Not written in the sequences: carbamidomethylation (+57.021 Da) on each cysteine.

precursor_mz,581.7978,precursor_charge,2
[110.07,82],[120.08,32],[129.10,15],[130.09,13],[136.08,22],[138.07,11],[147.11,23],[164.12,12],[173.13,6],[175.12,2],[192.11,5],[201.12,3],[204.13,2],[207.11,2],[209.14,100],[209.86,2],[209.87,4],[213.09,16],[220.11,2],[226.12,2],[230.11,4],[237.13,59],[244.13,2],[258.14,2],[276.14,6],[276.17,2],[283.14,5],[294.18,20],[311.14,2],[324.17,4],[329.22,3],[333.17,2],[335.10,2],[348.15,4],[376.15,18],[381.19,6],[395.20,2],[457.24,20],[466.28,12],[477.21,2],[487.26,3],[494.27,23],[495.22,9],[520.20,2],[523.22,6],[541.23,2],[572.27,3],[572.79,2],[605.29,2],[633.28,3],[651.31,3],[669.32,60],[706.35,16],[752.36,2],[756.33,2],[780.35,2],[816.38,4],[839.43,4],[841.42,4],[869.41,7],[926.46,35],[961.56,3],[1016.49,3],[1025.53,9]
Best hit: HVSGIPDYFK
Assignment confidence: 99%
Modifications: none
Elemental formula: C55H79N13O15
Error: -0.7 ppm
Bond coverage: 9 of 9
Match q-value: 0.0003
Precursor neutral mass: 1161.581 Da
Residues whose order the peaks leave open: none
Annotated peaks: y1 at 147.11, y2 at 294.18, y3 at 457.24, y4 at 572.27, y5 at 669.32, y7 at 839.43, y8 at 926.46, y9 at 1025.53, b2 at 237.13, b3 at 324.17, b4 at 381.19, b5 at 494.27, b7 at 706.35, b8 at 869.41, b9 at 1016.49, y1-18 at 129.10, y1-17 at 130.09, y2-18 at 276.17, y5-18 at 651.31, a2 at 209.14, a5 at 466.28, a8 at 841.42, precursor-18^2 at 572.79, int. PD at 213.09, int. VSG-18 at 226.12, int. VSG at 244.13, int. SGI at 258.14, int. YF-28 at 283.14, int. YF at 311.14, int. PDY at 376.15, int. PDYF at 523.22, imm. H at 110.07, imm. F at 120.08, imm. Y at 136.08

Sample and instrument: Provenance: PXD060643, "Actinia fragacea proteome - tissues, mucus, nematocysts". The sample comes from Actinia fragacea. The sample: extract: SDT buffer protein extract, trypsin digest. The enzyme used for digestion was trypsin. Acquisition instrument: Q Exactive HF.